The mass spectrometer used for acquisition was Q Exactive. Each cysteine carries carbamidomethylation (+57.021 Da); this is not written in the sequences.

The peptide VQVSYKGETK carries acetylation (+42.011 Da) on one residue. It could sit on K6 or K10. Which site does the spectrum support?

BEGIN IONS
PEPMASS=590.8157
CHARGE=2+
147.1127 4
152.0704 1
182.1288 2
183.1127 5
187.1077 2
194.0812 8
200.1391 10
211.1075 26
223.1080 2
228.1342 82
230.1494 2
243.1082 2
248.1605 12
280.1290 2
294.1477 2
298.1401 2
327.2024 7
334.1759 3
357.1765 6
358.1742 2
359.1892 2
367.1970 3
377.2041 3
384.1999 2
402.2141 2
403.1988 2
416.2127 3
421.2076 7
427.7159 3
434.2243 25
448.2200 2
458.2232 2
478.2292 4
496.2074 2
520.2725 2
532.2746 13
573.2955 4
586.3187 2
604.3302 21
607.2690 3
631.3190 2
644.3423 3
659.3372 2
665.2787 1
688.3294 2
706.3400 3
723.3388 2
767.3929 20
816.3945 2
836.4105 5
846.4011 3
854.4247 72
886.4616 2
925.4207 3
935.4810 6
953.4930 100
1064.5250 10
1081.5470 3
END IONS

K6 is the site: VQVSYK(ac)GETK. Compatible with y1 at 147.1127, y2 at 248.1605 and y4 at 434.2243: K6. Not compatible: K10.

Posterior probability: 0.99
Identified fragments: 147.1127 (y1), 187.1077 (internal-VS), 200.1391 (a2), 211.1075 (b2-NH3), 228.1342 (b2), 230.1494 (y2-H2O), 248.1605 (y2), 327.2024 (b3), 334.1759 (internal-YK(ac)), 357.1765 (internal-K(ac)GE), 358.1742 (internal-K(ac)GE M+1), 359.1892 (y3-H2O), 377.2041 (y3), 384.1999 (y6^2), 403.1988 (internal-SYK(ac)-H2O), 416.2127 (y4-H2O), 421.2076 (internal-SYK(ac)), 427.7159 (y7^2), 434.2243 (y4), 458.2232 (internal-K(ac)GET), 478.2292 (internal-QVSY), 520.2725 (internal-VSYK(ac)), 532.2746 (y9-H2O^2), 586.3187 (y5-H2O), 604.3302 (y5), 767.3929 (y6), 836.4105 (y7-H2O), 854.4247 (y7), 935.4810 (y8-H2O), 953.4930 (y8), 1064.5250 (y9-NH3), 1081.5470 (y9)